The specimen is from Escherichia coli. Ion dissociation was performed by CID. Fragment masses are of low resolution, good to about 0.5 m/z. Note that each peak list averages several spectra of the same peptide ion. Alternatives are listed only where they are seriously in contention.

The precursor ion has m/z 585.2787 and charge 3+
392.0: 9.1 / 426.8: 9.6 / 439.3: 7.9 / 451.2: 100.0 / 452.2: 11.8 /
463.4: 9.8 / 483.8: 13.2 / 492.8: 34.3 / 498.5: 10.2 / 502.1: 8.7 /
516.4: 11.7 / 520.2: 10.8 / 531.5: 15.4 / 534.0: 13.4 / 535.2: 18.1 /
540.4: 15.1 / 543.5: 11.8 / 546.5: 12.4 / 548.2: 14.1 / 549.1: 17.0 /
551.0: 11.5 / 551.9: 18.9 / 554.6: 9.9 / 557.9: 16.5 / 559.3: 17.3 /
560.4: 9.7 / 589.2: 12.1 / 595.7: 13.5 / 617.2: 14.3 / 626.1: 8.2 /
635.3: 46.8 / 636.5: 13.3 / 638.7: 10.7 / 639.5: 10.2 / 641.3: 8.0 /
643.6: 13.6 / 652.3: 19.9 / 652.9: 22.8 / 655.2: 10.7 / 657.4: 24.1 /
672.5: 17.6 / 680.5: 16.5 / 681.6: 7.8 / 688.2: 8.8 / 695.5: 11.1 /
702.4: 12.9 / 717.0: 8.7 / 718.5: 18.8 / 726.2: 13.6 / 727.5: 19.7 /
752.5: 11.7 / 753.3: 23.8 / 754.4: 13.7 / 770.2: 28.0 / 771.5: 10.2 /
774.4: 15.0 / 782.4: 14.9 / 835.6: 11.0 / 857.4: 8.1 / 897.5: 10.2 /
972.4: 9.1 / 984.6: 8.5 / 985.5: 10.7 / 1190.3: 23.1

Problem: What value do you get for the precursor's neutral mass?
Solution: 1752.814 Da [(m/z − 1.00728) × 3].

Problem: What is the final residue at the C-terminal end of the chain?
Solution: Residue: arginine (R).

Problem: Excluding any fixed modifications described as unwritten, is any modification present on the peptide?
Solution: Yes, the peptide has oxidation on M10.

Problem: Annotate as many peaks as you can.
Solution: 451.2 y3, 635.3 y5, 492.8 y8++, 770.2 b7, 657.4 b6, 652.3 b12++, 727.5 y13++, 782.4 y6, 595.7 b11++, 452.2 y3 isotope, 897.5 y7, 972.4 b9, 984.6 y8, 857.4 b8

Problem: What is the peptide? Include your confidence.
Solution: WNLGDALSDM[+15.9949]ALFER, almost certain

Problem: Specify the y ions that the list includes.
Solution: y3, y5, y6, y7, y8 and y13.

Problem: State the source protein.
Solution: Hydroxamate siderophore receptor FhuE (fhuE, P16869), residues 143 to 157.

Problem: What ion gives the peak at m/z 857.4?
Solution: m/z 857.4 is b8: the first 8 residues (WNLGDALS), charge 1+.

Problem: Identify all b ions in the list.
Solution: b6, b7, b8, b9, b11 and b12.